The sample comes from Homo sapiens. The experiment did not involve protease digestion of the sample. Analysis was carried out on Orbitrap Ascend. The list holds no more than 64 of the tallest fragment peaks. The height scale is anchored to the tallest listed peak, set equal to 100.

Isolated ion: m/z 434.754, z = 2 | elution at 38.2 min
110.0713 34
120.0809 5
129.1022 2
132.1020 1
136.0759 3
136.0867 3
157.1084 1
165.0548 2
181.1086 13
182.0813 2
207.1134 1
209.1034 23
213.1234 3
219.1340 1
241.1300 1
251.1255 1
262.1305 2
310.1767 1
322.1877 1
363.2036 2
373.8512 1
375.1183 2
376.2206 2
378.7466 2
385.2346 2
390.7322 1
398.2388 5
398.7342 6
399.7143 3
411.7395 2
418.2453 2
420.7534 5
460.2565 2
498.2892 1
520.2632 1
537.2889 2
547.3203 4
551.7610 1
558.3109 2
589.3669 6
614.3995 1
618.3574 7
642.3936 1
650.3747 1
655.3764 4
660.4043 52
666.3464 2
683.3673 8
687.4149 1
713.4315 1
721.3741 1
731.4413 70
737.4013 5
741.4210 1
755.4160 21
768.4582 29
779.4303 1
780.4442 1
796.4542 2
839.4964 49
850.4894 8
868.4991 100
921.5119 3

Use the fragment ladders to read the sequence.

Converting the precursor at m/z 434.754 (2+) to neutral mass gives 867.493 Da.

y series, C-terminal residue first, counted from water plus a proton (19.018):
y1 132.1020: +113.0842 = L/I
y2 219.1340: +87.0320 = S
y 589.3669: +370.2329 = an unread stretch
y 660.4043: +71.0374 = A
y 731.4413: +71.0370 = A
Spacing between the final y ion and MH+: 137.06 = H

b series, read from the N-terminus, beginning at a proton (1.007):
b2 209.1034: +208.0961 = a gap, perhaps A + H
b 537.2889: +328.1855 = an unread stretch
b 650.3747: +113.0858 = L/I
b 737.4013: +87.0266 = S
Gap between the last b ion and the whole peptide (MH+, less water): 113.09 = L/I

The complement of y 589.3669 lies 257.15 from b 537.2889: a gap, perhaps E + K, or R + T

The steps fix HAA[257.15]LSL, where a mass stands for residues that they leave open. L = Leu or Ile.

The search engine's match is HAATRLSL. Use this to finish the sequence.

TR accounts for the 257.15 gap (calc. 257.149).
Its calculated mass is 867.493 Da, and the precursor gives 867.493.

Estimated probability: 0.99
Peak annotations:
ion	m/z
H immonium	110.0713
y1	132.1020
a2	181.1086
b2	209.1034
y2	219.1340
b3-H2O	262.1305
b5-NH3	520.2632
b5	537.2889
y5	589.3669
y6-H2O	642.3936
b6	650.3747
y6	660.4043
y7-H2O	713.4315
y7	731.4413
b7	737.4013
parent	868.4991